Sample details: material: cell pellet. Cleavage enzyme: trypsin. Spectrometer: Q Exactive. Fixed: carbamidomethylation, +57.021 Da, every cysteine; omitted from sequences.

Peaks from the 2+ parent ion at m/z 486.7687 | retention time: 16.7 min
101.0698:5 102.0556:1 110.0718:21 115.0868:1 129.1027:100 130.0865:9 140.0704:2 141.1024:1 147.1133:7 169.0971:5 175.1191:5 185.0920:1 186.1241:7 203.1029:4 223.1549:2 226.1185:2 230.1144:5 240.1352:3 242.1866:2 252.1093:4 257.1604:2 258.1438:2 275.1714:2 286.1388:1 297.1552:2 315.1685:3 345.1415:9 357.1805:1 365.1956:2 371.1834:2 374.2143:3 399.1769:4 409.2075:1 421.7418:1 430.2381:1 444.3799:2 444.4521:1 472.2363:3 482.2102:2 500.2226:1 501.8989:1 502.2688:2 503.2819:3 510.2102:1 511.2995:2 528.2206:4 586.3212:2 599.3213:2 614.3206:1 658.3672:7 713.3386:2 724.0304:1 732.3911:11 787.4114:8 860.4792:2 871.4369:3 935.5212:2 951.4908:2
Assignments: 102.0556: immonium E; 110.0718: immonium H; 129.1027: y1-H2O; 130.0865: y1-NH3; 147.1133: y1; 169.0971: b2-NH3; 186.1241: b2; 242.1866: y2-H2O; 252.1093: GGH internal; 297.1552: b3-H2O; 315.1685: b3; 365.1956: GGHI internal; 399.1769: FGGH internal; 511.2995: y5; 658.3672: y6; 713.3386: b7; 787.4114: y7
Peptide call: GKEFGGHIK
Confidence in the match: 0.99
Mods: none
Formula: C44H69N13O12
Calculated mass: 971.5189 Da
Precursor error: +4.1 ppm
Explained intensity: 65%
Backbone bonds with an ion: 5 of 8
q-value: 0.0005
Residues whose order the peaks leave open: G1-K2, G5-H7